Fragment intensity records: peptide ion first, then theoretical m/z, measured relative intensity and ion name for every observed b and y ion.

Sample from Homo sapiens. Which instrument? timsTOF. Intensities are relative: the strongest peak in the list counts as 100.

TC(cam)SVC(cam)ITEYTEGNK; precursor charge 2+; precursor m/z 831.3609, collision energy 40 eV
1400.6362 = 12 y12
1313.6042 = 40 y11
1215.5021 = 10 b10
1214.5358 = 67 y10
1054.5051 = 74 y9
951.3911 = 28 b8
941.4211 = 75 y8
840.3734 = 44 y7
822.3484 = 53 b7
721.3008 = 63 b6
711.3308 = 86 y6
608.2167 = 85 b5
548.2675 = 67 y5
448.1860 = 24 b4
447.2198 = 100 y4
349.1176 = 64 b3
318.1772 = 66 y3

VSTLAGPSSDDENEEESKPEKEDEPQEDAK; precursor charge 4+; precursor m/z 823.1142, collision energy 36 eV
1409.5865 = 11 y25++
1381.0758 = 48 y24++
1188.5378 = 25 y10
1115.5033 = 71 b21++
1065.9691 = 36 y18++
1060.4429 = 43 y9
815.3837 = 60 y14++
707.8203 = 61 y12++
687.3308 = 70 y6
626.3508 = 51 b7
529.2980 = 100 b6
401.2395 = 46 b4
288.1554 = 77 b3

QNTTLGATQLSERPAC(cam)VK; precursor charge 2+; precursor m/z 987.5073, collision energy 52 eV
1630.8582 = 40 y15
1059.5615 = 53 y9
915.4531 = 60 b9
730.4028 = 74 y6
574.3018 = 64 y5
558.2882 = 79 b5
445.2041 = 100 b4
246.1812 = 48 y2

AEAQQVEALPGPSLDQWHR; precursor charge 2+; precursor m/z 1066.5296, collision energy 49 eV
1192.5858 = 67 y10
1095.5330 = 40 y9
940.4734 = 54 b9
854.4268 = 79 y6
827.3894 = 47 b8
756.3522 = 58 b7
627.3097 = 85 b6
626.3157 = 54 y4
528.2413 = 56 b5
498.2572 = 40 y3
400.1827 = 100 b4

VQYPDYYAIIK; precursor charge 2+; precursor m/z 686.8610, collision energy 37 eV
982.5244 = 30 y8
885.4716 = 20 y7
770.4447 = 48 y6
607.3813 = 85 y5
391.1976 = 100 b3
228.1343 = 79 b2

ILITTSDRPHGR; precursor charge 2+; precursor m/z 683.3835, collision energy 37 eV
1026.5076 = 27 y9
925.4598 = 36 y8
900.5149 = 37 b8
824.4122 = 6 y7
744.4138 = 23 b7
737.3801 = 15 y6
622.3532 = 9 y5
466.2521 = 52 y4
369.1993 = 100 y3
340.2595 = 77 b3
227.1754 = 37 b2

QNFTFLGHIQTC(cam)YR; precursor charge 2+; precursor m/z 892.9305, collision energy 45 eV
1147.5677 = 28 y9
977.4622 = 79 y7
840.4033 = 60 y6
727.3192 = 100 y5
638.2933 = 69 b5
491.2249 = 64 b4
338.1823 = 83 y2

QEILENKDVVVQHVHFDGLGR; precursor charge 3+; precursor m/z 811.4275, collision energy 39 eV
1165.5861 = 20 y10
1088.0870 = 55 y19++
1037.5276 = 47 y9
1031.5450 = 28 y18++
975.0031 = 100 y17++
970.4840 = 22 b8
910.4818 = 59 y16++
900.4686 = 14 y8
855.4570 = 44 b7
853.4603 = 37 y15++
816.4412 = 53 b14++
801.4002 = 47 y7
731.8993 = 45 y13++
727.3621 = 47 b6
682.3651 = 34 y12++
664.3413 = 34 y6
634.3483 = 35 b11++
613.3192 = 28 b5
535.2798 = 69 b9++
517.2729 = 32 y5
484.2766 = 26 b4
402.2459 = 19 y4
258.1085 = 26 b2